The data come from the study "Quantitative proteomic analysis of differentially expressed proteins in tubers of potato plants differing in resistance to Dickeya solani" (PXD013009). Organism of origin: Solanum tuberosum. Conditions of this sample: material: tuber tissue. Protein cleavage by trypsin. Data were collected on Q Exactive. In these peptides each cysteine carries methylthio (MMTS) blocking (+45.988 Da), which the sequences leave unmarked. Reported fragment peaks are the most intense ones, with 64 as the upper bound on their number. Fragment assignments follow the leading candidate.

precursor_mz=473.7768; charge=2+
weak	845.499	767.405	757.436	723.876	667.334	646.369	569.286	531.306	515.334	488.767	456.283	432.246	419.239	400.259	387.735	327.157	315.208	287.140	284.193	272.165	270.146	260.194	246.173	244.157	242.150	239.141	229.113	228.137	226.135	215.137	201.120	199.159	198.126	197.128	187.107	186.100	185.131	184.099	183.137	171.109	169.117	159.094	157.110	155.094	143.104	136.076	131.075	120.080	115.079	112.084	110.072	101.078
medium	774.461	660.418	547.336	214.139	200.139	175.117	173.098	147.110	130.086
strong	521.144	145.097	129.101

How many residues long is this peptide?
The peptide has 8 residues.

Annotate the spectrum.
147.110 y_1 +K
547.336 y_4 +FRP
660.418 y_5 +L
774.461 y_6 +N
387.735 y_6^2
845.499 y_7 +A
129.101 y_1-H2O
130.086 y_1-NH3
757.436 y_6-NH3
145.097 a_2
531.306 internal NLFR
120.080 imm. F

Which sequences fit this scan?
#1 TANLFRPK: 99%